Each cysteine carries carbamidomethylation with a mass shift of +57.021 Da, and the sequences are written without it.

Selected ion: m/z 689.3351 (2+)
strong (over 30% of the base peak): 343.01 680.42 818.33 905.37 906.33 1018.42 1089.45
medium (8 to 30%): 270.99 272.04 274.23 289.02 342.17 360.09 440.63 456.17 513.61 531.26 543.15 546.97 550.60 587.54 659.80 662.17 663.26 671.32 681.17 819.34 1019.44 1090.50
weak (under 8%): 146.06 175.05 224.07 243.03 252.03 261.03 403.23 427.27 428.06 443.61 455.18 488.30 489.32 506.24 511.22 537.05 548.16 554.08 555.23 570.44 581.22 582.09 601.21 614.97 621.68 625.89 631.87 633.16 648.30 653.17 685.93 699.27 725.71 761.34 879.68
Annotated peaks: 175.05 (y1), 274.23 (y2), 403.23 (y3), 531.26 (y4), 662.17 (y5), 761.34 (y6), 818.33 (y7), 905.37 (y8), 1018.42 (y9), 1089.45 (y10), 289.02 (b2), 360.09 (b3), 270.99 (b2-H2O), 272.04 (b2-NH3), 342.17 (b3-H2O), 343.01 (b3-NH3), 455.18 (b4-H2O), 456.17 (b4-NH3), 543.15 (b5-NH3), 699.27 (b7-NH3), 261.03 (a2), 680.42 (precursor-H2O^2+), 663.26 (y5 M+1), 819.34 (y7 M+1), 906.33 (y8 M+1), 1019.44 (y9 M+1), 1090.50 (y10 M+1)
Sequence: QCALSGVMQEVR
Confidence in the match: near certain, 99%
Calculated monoisotopic mass: 1376.6541 Da | Precursor error: +1.2 ppm | Intensity explained: 71% | From protein: Small ribosomal subunit protein bS21 (rpsU, D6GS20) | Residues: 23-34

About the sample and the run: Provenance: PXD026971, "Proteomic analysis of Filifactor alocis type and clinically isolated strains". Origin (species): Filifactor alocis. Recorded for this sample: material: cells; medium: fastidious anaerobe agar; time: 3 days; extract: tryptic digest (PreOmics iST). Peptides were produced with trypsin as the protease. MS/MS on Orbitrap Fusion, fragmentation by HCD. The fragment scans are low resolution (about ±0.5 m/z).